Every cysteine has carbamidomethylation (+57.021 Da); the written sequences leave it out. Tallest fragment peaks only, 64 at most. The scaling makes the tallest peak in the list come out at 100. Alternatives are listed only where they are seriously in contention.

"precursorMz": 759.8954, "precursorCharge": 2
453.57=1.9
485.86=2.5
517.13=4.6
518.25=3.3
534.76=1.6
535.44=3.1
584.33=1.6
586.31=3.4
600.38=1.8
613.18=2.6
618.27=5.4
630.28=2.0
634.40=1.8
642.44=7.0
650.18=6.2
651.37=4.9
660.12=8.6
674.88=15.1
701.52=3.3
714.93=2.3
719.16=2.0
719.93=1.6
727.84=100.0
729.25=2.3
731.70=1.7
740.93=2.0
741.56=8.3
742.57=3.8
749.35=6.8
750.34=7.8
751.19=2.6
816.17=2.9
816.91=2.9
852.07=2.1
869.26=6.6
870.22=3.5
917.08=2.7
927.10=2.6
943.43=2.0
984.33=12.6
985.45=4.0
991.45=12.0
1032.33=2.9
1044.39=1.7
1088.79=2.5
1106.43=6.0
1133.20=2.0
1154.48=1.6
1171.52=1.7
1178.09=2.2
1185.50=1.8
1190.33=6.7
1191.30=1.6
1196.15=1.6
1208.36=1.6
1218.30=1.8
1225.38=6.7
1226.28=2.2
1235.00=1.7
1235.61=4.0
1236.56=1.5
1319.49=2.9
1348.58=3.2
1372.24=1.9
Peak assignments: 674.88 = y11++ | 984.33 = b9 | 991.45 = y8 | 749.35 = y6 | 1225.38 = b11 | 869.26 = b8 | 650.18 = y5 | 1106.43 = y9 | 618.27 = y10++ | 517.13 = y4-H2O | 1235.61 = y10 | 985.45 = b9 isotope | 870.22 = b8 isotope | 1348.58 = y11 | 1226.28 = b11 isotope | 1236.56 = y10 isotope
Candidate sequences: {"GIIEDNKVDQIM(ox)K": 0.99}
Theoretical neutral mass: 1517.7759 Da
Intensity explained: 30%
Backbone bonds with an ion: 8 of 12
Order not shown by the fragments: G1-I2, N6-K7, Q10-I11, M12-K13

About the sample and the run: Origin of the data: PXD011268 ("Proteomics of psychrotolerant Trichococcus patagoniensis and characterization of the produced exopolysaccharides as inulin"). Species sampled: Trichococcus patagoniensis. Experimental condition: strain: DSM 18806T; material: cells; treatment: growth at 0 °C; extract: French press lysate, in-gel tryptic digest; fraction: gel slice a. Proteolysis: trypsin. Instrument = LTQ Orbitrap; fragmentation = CID. MS2 resolution: low (0.5 m/z tolerance).